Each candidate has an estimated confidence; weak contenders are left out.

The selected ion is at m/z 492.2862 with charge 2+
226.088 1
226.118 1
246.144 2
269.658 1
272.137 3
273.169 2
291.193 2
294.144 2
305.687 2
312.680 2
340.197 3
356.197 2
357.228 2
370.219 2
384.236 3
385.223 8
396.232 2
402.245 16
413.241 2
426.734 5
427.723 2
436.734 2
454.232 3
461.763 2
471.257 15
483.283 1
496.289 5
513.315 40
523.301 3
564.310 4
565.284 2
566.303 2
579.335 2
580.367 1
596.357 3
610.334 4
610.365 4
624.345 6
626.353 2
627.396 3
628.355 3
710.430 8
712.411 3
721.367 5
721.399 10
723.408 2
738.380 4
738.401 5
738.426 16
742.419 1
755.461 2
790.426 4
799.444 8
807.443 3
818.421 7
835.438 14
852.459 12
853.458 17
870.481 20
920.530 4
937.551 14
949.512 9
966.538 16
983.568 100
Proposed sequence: RDLKPQNL
Posterior probability: 50%
Lower-ranked matches: RDIKPQNL - 50%
Fragment assignments under the best match: 246.144 y2; 471.257 y4; 272.137 b2; 385.223 b3; 513.315 b4; 610.365 b5; 305.687 b5^2; 738.426 b6; 852.459 b7; 426.734 b7^2; 454.232 y4-NH3; 496.289 b4-NH3; 721.399 b6-NH3; 835.438 b7-NH3; 357.228 a3; 710.430 a6; 483.283 p-H2O^2; 983.568 p

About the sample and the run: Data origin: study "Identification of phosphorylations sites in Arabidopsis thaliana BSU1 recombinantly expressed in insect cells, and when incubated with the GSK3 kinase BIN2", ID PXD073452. Sample organism: Arabidopsis thaliana. The protein sample was treated with chymotrypsin for digestion.